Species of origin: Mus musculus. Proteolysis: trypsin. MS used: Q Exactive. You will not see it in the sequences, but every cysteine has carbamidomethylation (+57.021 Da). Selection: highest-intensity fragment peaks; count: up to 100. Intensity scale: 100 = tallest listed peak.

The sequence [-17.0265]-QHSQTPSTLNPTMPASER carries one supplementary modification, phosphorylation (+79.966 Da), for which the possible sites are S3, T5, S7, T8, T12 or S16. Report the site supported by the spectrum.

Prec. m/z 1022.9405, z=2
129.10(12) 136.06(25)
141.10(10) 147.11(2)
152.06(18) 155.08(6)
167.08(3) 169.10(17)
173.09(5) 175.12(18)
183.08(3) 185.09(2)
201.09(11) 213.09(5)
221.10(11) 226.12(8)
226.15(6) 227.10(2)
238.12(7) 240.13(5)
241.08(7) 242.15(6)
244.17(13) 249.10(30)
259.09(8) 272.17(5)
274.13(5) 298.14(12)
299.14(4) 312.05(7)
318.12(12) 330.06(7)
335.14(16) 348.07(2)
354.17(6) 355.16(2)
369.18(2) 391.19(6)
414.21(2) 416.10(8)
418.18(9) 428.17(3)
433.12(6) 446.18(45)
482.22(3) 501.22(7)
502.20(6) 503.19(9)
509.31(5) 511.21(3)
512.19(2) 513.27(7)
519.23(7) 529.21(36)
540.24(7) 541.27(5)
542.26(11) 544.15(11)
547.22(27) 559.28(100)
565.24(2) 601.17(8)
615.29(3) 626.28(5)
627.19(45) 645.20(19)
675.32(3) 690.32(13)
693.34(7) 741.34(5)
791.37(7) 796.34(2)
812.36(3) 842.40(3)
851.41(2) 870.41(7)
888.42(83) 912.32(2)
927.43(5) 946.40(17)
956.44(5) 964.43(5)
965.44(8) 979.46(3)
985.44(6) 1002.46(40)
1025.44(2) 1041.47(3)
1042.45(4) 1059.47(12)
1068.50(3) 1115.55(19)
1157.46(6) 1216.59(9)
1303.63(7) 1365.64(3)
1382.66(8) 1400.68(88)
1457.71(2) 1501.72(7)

S3 bears the modification, and the peptide is [-17.0265]-QHS[+79.9663]QTPSTLNPTMPASER. For b3 at 416.10, b4 at 544.15 and y14 at 1501.72, S3 gives a match and placement on T5 gives none. When tested against b4 at 544.15, b5 at 645.20 and y13 at 1400.68, the placement at S3 holds and the placement at S7 does not. S3 accounts for b4 at 544.15, b5 at 645.20 and y13 at 1400.68, which T8 cannot do.

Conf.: near certain
Peak identities: 559.28 [y5] | 1400.68 [y13] | 888.42 [y8] | 627.19 [b5-18] | 446.18 [b4-98] | 1002.46 [y9] | 249.10 [b2] | 547.22 [b5-98] | 645.20 [b5] | 1115.55 [y10] | 175.12 [y1] | 169.10 [int. PA] | 690.32 [y6] | 318.12 [b3-98] | 1059.47 [b10-98] | 544.15 [b4] | 221.10 [a2] | 542.26 [y5-17] | 141.10 [int. PA-28] | 1216.59 [y11] | 416.10 [b3] | 1303.63 [y12] | 1501.72 [y14] | 791.37 [y7] | 870.41 [y8-18] | 391.19 [y3] | 985.44 [y9-17] | 433.12 [int. HS[+79.9663]Q] | 1157.46 [b10] | 167.08 [int. PS-18] | 912.32 [b8-18] | 185.09 [int. PS]